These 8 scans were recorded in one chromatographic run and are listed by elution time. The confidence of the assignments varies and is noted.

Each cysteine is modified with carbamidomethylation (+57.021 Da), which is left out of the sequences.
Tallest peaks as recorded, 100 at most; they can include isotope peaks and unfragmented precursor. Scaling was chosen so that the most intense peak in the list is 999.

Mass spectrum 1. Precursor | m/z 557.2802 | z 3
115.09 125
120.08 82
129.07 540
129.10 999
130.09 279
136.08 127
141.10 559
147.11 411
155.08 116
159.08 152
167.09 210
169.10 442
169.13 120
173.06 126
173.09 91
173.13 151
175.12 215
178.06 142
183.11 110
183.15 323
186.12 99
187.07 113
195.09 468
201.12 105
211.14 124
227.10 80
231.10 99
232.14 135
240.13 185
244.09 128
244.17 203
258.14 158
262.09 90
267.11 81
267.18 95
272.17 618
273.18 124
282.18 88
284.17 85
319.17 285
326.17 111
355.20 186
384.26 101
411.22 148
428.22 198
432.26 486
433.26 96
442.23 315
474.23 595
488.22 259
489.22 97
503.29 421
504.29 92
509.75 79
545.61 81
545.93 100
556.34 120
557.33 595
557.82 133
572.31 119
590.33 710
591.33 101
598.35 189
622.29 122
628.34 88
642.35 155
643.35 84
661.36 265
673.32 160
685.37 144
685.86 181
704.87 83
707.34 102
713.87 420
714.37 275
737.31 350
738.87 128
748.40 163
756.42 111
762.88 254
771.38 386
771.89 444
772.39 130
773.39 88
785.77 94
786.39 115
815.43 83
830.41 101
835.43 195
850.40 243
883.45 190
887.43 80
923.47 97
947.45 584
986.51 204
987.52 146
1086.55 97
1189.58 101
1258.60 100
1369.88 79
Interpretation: GADGSSRPLGSGSISGHK (confidence 0.90)
Molecular formula: C67H112N24O26; Monoisotopic mass: 1668.8180 Da; Precursor error: +0.5 ppm; Bond coverage: 7 of 17; Neutral mass: 1668.819 Da
Ions assigned: 147.11 -> y1 | 284.17 -> y2 | 428.22 -> y4 | 628.34 -> y6 | 685.37 -> y7 | 713.87 -> y15++ | 771.38 -> y16++ | 129.07 -> b2 | 244.09 -> b3 | 129.10 -> y1-H2O | 130.09 -> y1-NH3 | 704.87 -> y15-H2O++ | 714.37 -> y15++ isotope | 771.89 -> y16++ isotope | 772.39 -> y16++ 2nd isotope

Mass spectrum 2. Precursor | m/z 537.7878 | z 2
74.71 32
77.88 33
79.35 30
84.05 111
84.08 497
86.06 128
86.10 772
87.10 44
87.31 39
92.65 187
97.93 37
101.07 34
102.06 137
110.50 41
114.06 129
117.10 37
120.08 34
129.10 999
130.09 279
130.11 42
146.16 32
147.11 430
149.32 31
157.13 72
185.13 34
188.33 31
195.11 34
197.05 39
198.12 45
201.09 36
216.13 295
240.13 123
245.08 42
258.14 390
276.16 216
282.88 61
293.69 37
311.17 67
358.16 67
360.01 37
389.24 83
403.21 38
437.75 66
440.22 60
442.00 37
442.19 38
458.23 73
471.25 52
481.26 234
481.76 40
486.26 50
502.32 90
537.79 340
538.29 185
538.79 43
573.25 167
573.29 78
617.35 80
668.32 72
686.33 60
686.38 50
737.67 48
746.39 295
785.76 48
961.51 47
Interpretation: [+42.0106]-ASKEDLIEK (confidence 0.99)
Molecular formula: C46H79N11O18; Monoisotopic mass: 1073.5605 Da; Precursor error: +0.6 ppm; Bond coverage: 8 of 8; Neutral mass: 1073.561 Da
Ions assigned: 147.11 -> y1 | 276.16 -> y2 | 389.24 -> y3 | 502.32 -> y4 | 617.35 -> y5 | 746.39 -> y6 | 437.75 -> y7++ | 961.51 -> y8 | 481.26 -> y8++ | 114.06 -> b1 | 201.09 -> b2 | 458.23 -> b4 | 573.25 -> b5 | 686.33 -> b6 | 129.10 -> y1-H2O | 130.09 -> y1-NH3 | 258.14 -> y2-H2O | 311.17 -> b3-H2O | 440.22 -> b4-H2O | 668.32 -> b6-H2O | 86.06 -> a1 | 537.79 -> parent++ | 198.12 -> internal SK-H2O | 216.13 -> internal SK | 245.08 -> internal ED | 358.16 -> internal EDL | 471.25 -> internal EDLI | 486.26 -> internal KEDL | 84.05 -> immonium E-H2O | 84.08 -> immonium K-NH3 | 86.10 -> immonium L/I | 102.06 -> immonium E | 87.10 -> immonium L/I isotope | 130.11 -> y1-H2O isotope | 481.76 -> y8++ isotope | 538.29 -> parent++ isotope | 538.79 -> parent++ 2nd isotope

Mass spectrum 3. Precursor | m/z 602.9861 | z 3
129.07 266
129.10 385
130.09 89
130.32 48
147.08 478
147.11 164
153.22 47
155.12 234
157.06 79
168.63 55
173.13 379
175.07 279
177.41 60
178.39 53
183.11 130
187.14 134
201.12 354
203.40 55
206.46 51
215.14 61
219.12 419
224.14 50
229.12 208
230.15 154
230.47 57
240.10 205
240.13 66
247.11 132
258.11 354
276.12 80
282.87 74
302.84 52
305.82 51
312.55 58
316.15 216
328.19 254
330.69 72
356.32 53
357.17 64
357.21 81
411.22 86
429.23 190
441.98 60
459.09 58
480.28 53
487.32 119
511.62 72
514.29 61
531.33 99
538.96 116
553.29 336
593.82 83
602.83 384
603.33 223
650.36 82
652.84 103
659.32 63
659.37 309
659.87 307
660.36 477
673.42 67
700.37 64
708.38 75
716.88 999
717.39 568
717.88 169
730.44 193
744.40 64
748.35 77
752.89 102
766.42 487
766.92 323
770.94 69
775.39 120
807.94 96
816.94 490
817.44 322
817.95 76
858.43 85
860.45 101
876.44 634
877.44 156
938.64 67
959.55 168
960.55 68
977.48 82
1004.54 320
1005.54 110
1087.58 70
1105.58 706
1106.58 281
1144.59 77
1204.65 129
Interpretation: SSTVDLVTKTDERVEK (confidence 0.99)
Molecular formula: C75H131N21O30; Monoisotopic mass: 1805.9371 Da; Precursor error: -0.3 ppm; Bond coverage: 13 of 15; Neutral mass: 1805.936 Da
Ions assigned: 147.11 -> y1 | 531.33 -> y4 | 660.36 -> y5 | 330.69 -> y5++ | 775.39 -> y6 | 876.44 -> y7 | 1004.54 -> y8 | 1105.58 -> y9 | 553.29 -> y9++ | 1204.65 -> y10 | 659.37 -> y11++ | 716.88 -> y12++ | 766.42 -> y13++ | 816.94 -> y14++ | 860.45 -> y15++ | 175.07 -> b2 | 276.12 -> b3 | 129.10 -> y1-H2O | 130.09 -> y1-NH3 | 357.21 -> y3-H2O | 858.43 -> y7-H2O | 1087.58 -> y9-H2O | 593.82 -> y10-H2O++ | 650.36 -> y11-H2O++ | 708.38 -> y12-NH3++ | 807.94 -> y14-H2O++ | 157.06 -> b2-H2O | 258.11 -> b3-H2O | 357.17 -> b4-H2O | 147.08 -> a2 | 173.13 -> internal TV-CO | 183.11 -> internal TV-H2O | 201.12 -> internal TV | 229.12 -> internal DL | 230.15 -> internal TK | 316.15 -> internal TVD | 328.19 -> internal VDL | 429.23 -> internal TVDL | 659.87 -> y11++ isotope | 717.39 -> y12++ isotope | 717.88 -> y12++ 2nd isotope | 766.92 -> y13++ isotope | 817.44 -> y14++ isotope | 817.95 -> y14++ 2nd isotope | 877.44 -> y7 isotope | 1005.54 -> y8 isotope | 1106.58 -> y9 isotope

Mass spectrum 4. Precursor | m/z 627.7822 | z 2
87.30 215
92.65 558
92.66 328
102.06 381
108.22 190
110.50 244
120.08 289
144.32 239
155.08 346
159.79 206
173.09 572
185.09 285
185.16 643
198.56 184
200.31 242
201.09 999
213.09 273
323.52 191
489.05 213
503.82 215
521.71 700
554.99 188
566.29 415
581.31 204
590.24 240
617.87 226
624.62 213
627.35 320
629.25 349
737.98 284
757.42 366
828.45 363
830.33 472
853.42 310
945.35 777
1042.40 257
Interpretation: IVPDNSMYCR (confidence 0.90)
Molecular formula: C52H83N15O17S2; Monoisotopic mass: 1253.5533 Da; Precursor error: -2.7 ppm; Bond coverage: 3 of 9; Neutral mass: 1253.550 Da
Ions assigned: 830.33 -> y6 | 945.35 -> y7 | 1042.40 -> y8 | 521.71 -> y8++ | 185.16 -> a2

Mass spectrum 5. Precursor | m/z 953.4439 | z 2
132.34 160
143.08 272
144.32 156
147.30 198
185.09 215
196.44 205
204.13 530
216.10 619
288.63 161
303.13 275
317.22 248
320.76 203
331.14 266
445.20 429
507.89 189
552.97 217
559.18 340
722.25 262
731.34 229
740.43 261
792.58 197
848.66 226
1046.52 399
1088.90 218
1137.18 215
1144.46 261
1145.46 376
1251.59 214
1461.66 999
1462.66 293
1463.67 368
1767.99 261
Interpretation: AASQSPDCGEYYFLLGK (confidence 0.90)
Molecular formula: C85H124N20O28S; Monoisotopic mass: 1904.8615 Da; Precursor error: +6.2 ppm; Bond coverage: 5 of 16; Neutral mass: 1904.873 Da
Ions assigned: 204.13 -> y2 | 317.22 -> y3 | 740.43 -> y6 | 1461.66 -> y12 | 731.34 -> y12++ | 143.08 -> b2 | 445.20 -> b5 | 303.13 -> internal SQS | 559.18 -> internal PDCGE | 722.25 -> internal PDCGEY | 1462.66 -> y12 isotope | 1463.67 -> y12 2nd isotope

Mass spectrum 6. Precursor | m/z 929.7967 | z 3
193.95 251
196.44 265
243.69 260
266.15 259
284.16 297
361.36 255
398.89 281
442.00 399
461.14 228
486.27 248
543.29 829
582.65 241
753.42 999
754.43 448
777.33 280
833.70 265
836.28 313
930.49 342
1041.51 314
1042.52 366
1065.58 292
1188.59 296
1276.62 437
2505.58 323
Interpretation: AAANPSSGLSPLYSPVSFCGAPLGPNQK (confidence 0.60)
Neutral mass: 2786.368 Da
Ions assigned: 486.27 -> y4 | 543.29 -> y5 | 753.42 -> y7 | 1041.51 -> y10 | 1188.59 -> y11 | 266.15 -> internal SPV-H2O | 284.16 -> internal SPV | 754.43 -> y7 isotope | 1042.52 -> y10 isotope

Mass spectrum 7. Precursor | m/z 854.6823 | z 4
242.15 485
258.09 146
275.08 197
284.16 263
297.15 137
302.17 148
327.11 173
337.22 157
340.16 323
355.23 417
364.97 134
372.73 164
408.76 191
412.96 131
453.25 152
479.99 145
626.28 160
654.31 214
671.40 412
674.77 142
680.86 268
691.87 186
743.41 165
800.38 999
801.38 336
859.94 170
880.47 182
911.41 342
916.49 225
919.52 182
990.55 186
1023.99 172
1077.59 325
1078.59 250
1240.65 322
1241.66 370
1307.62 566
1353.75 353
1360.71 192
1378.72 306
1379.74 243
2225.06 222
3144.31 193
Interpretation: LGQHAYPIHFTIPQNLPCSVTLQPGPEDTGK (confidence 0.60)
Neutral mass: 3414.700 Da
Ions assigned: 800.38 -> y8 | 1241.66 -> y12 | 880.47 -> b8 | 1378.72 -> b12 | 911.41 -> y9-NH3 | 1360.71 -> b12-H2O | 680.86 -> b12-H2O++ | 340.16 -> internal PQN | 453.25 -> internal IPQN | 801.38 -> y8 isotope

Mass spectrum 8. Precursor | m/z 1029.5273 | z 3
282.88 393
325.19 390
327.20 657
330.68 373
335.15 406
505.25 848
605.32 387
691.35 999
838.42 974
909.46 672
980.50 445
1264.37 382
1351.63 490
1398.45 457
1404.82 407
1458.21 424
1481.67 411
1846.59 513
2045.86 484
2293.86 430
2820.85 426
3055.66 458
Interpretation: LVNPIQGSTLDQVQLEQNEAAFSVAVCR (confidence 0.90)
Molecular formula: C132H216N38O45S; Monoisotopic mass: 3085.5502 Da; Precursor error: +3.2 ppm; Bond coverage: 8 of 27; Neutral mass: 3085.560 Da
Ions assigned: 335.15 -> y2 | 505.25 -> y4 | 691.35 -> y6 | 838.42 -> y7 | 909.46 -> y8 | 980.50 -> y9 | 1351.63 -> y12 | 327.20 -> b3 | 325.19 -> internal NPI

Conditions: The material is from Sparus aurata. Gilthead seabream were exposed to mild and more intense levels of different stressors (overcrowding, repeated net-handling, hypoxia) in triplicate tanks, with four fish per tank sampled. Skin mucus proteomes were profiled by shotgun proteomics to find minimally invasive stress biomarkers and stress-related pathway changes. The sample: material: skin mucus; treatment: hypoxia. The digestion used trypsin. Instrument of acquisition: Q Exactive.